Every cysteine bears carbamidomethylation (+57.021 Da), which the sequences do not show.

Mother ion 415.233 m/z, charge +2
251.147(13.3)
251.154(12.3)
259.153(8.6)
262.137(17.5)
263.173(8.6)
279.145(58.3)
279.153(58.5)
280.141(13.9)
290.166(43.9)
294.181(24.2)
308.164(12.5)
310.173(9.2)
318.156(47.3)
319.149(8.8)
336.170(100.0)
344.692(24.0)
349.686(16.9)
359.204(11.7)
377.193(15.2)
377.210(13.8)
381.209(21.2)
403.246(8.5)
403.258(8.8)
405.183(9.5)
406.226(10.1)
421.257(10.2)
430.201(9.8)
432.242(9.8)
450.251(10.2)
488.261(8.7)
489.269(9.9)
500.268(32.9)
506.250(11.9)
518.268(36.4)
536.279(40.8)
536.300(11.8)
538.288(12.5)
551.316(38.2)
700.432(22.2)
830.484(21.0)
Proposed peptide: [Formyl]-IHGISFK
Assignment confidence: toss-up
Also possible: [Formyl]-IHGLSFK (toss-up)
I/L variants: identical fragment masses.
Fragment matches, assuming the first: 336.170 (b3), 279.145 (b2), 318.156 (b3-H2O), 536.279 (b5), 551.316 (y5), 518.268 (b5-H2O), 294.181 (y2), 344.692 (y6++), 381.209 (y3), 251.147 (a2), 406.226 (precursor-H2O++)

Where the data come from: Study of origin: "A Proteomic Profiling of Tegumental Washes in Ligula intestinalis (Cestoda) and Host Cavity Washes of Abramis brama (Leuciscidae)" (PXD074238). Experimental condition: extract: PBS wash with protease inhibitors. Proteolytic enzyme: trypsin. Mass spectrometer used: timsTOF Pro.